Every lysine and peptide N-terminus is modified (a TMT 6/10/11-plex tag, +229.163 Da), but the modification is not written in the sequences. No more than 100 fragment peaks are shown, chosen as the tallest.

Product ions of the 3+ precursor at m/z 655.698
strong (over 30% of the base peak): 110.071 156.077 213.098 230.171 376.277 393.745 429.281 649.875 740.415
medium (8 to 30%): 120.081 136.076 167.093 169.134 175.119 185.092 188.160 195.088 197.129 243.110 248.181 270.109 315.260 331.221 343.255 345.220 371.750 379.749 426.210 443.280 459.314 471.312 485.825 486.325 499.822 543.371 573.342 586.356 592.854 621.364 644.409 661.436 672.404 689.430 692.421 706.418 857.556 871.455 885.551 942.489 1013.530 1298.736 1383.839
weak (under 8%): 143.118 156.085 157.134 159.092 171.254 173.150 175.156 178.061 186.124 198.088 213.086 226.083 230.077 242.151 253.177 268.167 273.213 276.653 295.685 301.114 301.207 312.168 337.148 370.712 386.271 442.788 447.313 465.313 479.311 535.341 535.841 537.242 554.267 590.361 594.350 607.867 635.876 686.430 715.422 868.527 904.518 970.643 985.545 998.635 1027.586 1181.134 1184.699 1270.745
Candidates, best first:
1. RFGVPVIADGGIQNVGH (99%)
Modifications: only the fixed ones | Molecular formula: C85[13C]4H142N25[15N]O24 | Theoretical neutral mass: 1964.0795 Da | Share of listed intensity explained: 59% | Bond coverage: 15 of 16 | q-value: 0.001 | Precursor neutral mass: 1964.072 Da | Termini: one end was not made by the enzyme | Order not shown by the fragments: F2-G3
Fragment ions: imm(H) 110.071 | imm(F) 120.081 | y1 156.077 | internal-VP-CO 169.134 | y2-H2O 195.088 | internal-VP 197.129 | y2 213.098 | internal-DGG 230.077 | tag ion 230.171 | internal-IQ 242.151 | internal-QN 243.110 | b3^2 295.685 | internal-ADGG 301.114 | y3 312.168 | b4^2 345.220 | b1 386.271 | b5^2 393.745 | y4 426.210 | b6^2 443.280 | b7^2 499.822 | b8^2 535.341 | b8^2 M+1 535.841 | y5-NH3 537.242 | y5 554.267 | b3 590.361 | b9^2 592.854 | b10^2 621.364 | b11^2 649.875 | a4 661.436 | b4-NH3 672.404 | b4 689.430 | b12^2 706.418 | a6 857.556 | b6-NH3 868.527 | b6 885.551 | a7 970.643 | b7 998.635 | b9 1184.699 | a11 1270.745 | b11 1298.736

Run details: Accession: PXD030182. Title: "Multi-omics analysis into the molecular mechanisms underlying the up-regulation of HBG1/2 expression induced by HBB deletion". Sample from Homo sapiens. Conditions of this sample: strain: HUDEP2; material: cells; mixed conditions: wild type and HBB knockout. Proteins were digested with trypsin. Spectra were recorded on LTQ Orbitrap using HCD fragmentation.